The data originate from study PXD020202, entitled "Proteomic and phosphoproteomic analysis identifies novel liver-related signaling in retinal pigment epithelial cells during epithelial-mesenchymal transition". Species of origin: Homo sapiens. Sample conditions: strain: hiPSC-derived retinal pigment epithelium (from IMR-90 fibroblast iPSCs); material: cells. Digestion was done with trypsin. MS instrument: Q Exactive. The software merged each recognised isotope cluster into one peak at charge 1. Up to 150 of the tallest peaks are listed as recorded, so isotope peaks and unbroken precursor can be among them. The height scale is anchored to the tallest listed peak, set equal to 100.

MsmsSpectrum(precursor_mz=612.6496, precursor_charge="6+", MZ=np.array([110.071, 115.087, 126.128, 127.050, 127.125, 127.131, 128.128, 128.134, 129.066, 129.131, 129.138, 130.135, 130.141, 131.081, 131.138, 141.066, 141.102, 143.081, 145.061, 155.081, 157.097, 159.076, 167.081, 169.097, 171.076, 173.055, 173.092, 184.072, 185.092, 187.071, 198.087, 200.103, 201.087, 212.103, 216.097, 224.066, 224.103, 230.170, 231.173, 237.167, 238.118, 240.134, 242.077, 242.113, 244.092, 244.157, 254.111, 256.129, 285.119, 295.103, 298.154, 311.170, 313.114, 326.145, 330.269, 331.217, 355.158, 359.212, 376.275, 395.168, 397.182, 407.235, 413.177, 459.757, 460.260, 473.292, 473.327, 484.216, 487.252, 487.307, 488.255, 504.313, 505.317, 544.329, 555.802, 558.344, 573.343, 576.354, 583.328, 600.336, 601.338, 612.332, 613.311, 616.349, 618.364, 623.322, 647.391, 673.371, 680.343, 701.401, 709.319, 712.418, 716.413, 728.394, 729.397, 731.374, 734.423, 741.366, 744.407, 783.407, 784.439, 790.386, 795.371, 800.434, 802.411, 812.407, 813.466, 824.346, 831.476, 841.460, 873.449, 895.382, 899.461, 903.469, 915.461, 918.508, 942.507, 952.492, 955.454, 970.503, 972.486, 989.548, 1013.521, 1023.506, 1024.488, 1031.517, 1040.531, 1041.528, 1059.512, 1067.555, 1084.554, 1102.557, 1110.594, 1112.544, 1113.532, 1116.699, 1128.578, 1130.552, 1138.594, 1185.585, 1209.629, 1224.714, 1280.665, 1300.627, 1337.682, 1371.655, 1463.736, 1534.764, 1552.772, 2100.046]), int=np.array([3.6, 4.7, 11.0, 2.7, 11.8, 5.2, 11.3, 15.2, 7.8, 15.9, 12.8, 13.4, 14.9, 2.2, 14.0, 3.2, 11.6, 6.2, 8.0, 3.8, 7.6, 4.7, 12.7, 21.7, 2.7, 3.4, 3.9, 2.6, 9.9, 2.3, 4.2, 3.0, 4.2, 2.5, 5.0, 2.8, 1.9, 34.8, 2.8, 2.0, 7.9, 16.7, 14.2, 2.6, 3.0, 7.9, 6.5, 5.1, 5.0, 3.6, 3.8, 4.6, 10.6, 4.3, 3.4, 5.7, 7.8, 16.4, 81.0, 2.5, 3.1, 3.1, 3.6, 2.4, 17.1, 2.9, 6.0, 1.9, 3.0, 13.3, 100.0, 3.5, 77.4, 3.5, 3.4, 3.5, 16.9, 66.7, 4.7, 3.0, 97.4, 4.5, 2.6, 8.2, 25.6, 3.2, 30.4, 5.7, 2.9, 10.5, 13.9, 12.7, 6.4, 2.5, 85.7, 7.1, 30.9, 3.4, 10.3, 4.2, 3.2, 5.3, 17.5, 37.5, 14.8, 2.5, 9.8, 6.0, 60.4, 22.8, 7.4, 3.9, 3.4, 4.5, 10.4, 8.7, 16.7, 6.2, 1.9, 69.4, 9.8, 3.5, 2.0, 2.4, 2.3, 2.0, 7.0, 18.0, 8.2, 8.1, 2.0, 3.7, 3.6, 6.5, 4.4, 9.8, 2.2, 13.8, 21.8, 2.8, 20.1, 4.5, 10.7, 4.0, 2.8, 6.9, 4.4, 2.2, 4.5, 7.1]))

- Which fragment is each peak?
  y1+	376.275
y2+	505.317
y3+	576.354
y4+	647.391
y5+	734.423
y6+	831.476
y7+	918.508
y7++	459.757
y8+	989.548
b1+	359.212
b2+	488.255
b3+	601.338
b4+	729.397
b5+	800.434
b6+	915.461
b7+	972.486
b8+	1059.512
b9+	1130.552
b16+	2100.046
y2-H2O+	487.307
y2-H2O++	244.157
y3-H2O+	558.344
y5-H2O+	716.413
y6-H2O+	813.466
y6-H2O++	407.235
b3-H2O+	583.328
b5-NH3+	783.407
b7-NH3+	955.454
b9-H2O+	1112.544
b9-NH3+	1113.532
b16-H2O++	1041.528
a1+	331.217
a2+	460.260
a3+	573.343
a4+	701.401
a8+	1031.517
a9+	1102.557
internal-AA-CO	115.087
internal-GS-H2O	127.050
internal-AG	129.066
internal-SA-CO	131.081
internal-SA-H2O	141.066
internal-AP-CO	141.102
internal-AA	143.081
internal-GS	145.061
internal-SP-CO	157.097
internal-SA	159.076
internal-SP-H2O	167.081
internal-AP	169.097
internal-N[Deamidated]G	173.055
internal-AE-CO	173.092
internal-SP	185.092
internal-AN[Deamidated]	187.071
internal-GSA-H2O	198.087
internal-QA	200.103
internal-AE	201.087
internal-GSA	216.097
internal-SAP-H2O	238.118
internal-APA	240.134
internal-AN[Deamidated]G	244.092
internal-SAP	256.129
internal-APAA	311.170
internal-PAAD	355.158
internal-DK[TMT6plex]	473.292
internal-ADK[TMT6plex]	544.329
internal-K[TMT6plex]EE	616.349
internal-ADK[TMT6plex]E	673.371
internal-PAADK[TMT6plex]	712.418
internal-DK[TMT6plex]EE	731.374
internal-PAADK[TMT6plex]E	841.460
whole tag	230.170
tag reporter	126.128
tag reporter	127.125
tag reporter	127.131
tag reporter	128.128
tag reporter	128.134
tag reporter	129.131
tag reporter	129.138
tag reporter	130.135
tag reporter	130.141
tag reporter	131.138
whole tag iso1	231.173

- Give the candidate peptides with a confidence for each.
  [TMT6plex]-EELQAN[Deamidated]GSAPAADK[TMT6plex]EEPAAAGSGAASPSAAEK[TMT6plex]
Assignment confidence: near certain
Next best: none